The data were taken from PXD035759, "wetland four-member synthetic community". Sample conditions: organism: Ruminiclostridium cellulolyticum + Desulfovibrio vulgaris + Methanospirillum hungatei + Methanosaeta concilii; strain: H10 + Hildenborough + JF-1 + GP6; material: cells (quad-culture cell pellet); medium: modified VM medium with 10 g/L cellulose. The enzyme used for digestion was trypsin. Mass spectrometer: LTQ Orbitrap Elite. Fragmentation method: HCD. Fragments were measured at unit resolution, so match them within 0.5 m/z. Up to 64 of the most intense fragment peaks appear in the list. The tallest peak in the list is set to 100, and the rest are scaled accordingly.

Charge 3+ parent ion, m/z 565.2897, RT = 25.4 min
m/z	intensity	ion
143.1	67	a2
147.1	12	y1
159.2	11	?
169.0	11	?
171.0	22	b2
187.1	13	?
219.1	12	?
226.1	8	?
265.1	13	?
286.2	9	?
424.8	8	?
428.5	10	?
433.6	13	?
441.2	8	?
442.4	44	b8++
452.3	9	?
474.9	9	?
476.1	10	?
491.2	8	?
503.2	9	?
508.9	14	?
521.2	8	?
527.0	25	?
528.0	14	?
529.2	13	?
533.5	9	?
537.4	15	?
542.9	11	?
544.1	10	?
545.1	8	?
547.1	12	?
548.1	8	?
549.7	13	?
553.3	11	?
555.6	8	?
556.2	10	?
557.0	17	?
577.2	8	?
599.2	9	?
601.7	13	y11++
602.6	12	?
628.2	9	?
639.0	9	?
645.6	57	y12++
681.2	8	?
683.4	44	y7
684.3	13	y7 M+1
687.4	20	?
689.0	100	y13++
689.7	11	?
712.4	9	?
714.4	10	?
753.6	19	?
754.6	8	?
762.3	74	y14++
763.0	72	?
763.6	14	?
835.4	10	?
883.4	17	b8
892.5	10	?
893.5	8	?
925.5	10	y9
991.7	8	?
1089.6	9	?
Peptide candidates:
1. GLFSSNYNKPGPGVEK (0.99)
Modified residues: none | Elemental formula: C76H116N20O24 | Calculated mass: 1692.8471 Da | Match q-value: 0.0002 | Protein: Uncharacterized protein (Ccel_1974, B8I3H9) | Organism: Ruminiclostridium cellulolyticum | Residues the ladder does not order: G1-L2, N6-Y7, P10-E15